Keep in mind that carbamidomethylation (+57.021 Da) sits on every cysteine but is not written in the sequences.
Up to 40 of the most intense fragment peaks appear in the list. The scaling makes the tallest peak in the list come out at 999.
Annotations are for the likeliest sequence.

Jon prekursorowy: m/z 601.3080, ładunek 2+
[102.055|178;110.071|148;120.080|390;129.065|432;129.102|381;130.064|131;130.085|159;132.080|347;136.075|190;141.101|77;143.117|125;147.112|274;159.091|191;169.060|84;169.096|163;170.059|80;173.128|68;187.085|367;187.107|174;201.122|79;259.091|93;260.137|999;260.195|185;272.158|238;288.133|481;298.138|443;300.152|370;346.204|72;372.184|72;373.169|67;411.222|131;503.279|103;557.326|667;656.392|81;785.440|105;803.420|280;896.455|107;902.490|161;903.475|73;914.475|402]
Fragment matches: y1 (147.11); y2 (260.20); y5 (557.33); y6 (656.39); y7 (785.44); y8 (914.48); b2 (288.13); y1-18 (129.10); y1-17 (130.09); a2 (260.14); int PAE (298.14); int PAEI (411.22); E immonium (102.06); W immonium (159.09)
ID: TWEEVPAEIK
Reliability: almost certain
Mass error: -1.0 ppm | Intensity explained: 51% | Bonds covered: 6 of 9 | Measured neutral mass: 1200.601 Da | Stretches of unproven order: T1-W2, P6-E8

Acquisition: Protein cleavage by trypsin. Instrument: Q Exactive. Note that fragments of known charge are reported as if singly charged.